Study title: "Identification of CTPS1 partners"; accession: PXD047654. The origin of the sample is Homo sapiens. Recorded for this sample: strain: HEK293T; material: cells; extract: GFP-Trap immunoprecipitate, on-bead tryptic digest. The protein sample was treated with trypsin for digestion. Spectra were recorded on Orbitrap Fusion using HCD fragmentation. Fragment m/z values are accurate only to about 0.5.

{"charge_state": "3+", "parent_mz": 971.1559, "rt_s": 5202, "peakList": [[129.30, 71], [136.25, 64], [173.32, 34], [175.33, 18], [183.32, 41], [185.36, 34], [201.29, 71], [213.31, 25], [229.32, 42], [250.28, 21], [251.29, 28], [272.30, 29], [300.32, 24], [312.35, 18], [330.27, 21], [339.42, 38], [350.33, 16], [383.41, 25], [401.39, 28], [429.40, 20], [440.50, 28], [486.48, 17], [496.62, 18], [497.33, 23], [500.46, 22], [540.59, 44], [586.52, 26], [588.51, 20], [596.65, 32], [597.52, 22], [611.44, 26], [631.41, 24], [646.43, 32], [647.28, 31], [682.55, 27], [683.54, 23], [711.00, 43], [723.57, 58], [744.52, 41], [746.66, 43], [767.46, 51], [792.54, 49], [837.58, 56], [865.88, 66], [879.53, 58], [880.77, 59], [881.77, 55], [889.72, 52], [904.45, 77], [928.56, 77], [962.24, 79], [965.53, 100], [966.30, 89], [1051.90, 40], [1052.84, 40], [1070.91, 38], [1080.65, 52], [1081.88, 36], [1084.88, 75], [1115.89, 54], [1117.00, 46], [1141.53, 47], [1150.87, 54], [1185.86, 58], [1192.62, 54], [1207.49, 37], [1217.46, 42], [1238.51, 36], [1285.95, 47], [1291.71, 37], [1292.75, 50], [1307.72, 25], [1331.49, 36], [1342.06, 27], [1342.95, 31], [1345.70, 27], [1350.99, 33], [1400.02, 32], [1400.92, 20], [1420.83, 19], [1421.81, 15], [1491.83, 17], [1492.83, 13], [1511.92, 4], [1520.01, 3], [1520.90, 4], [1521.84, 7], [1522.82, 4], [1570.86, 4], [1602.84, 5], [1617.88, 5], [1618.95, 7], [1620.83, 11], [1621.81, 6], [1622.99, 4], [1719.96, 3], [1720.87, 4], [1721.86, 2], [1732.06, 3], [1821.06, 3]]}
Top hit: no confident match
Measured neutral mass: 2910.446 Da